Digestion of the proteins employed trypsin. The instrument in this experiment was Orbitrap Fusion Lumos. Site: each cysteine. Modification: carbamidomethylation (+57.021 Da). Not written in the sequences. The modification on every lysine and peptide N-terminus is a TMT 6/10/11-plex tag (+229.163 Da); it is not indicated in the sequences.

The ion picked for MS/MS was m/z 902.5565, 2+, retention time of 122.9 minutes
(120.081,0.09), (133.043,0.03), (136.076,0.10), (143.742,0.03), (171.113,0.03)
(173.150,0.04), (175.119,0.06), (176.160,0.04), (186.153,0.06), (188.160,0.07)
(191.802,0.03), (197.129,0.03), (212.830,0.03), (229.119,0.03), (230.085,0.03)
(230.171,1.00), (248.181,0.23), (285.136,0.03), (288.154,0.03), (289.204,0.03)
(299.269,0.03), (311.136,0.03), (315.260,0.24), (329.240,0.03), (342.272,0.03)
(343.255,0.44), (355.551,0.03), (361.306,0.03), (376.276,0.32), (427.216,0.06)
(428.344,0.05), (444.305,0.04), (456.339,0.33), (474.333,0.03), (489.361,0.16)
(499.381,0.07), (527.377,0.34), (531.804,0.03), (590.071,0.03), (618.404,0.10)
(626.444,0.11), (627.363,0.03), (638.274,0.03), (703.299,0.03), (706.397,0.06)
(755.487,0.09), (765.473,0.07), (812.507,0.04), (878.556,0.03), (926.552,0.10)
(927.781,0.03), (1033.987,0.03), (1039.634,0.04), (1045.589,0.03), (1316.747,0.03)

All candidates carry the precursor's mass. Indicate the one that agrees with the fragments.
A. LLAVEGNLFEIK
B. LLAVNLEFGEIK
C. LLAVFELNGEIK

Option A, LLAVEGNLFEIK. Ion matches (b and y): 13 for A, 7 for B and 7 for C.

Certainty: 99%
Fragment annotation: 120.081 is immonium F; 171.113 is AV internal; 229.119 is VE internal; 230.171 is intact tag; 315.260 is a1; 343.255 is b1; 376.276 is y1; 428.344 is a2; 456.339 is b2; 489.361 is y2; 499.381 is a3; 527.377 is b3; 618.404 is y3; 626.444 is b4; 755.487 is b5; 765.473 is y4; 812.507 is b6; 878.556 is y5; 926.552 is b7; 1039.634 is b8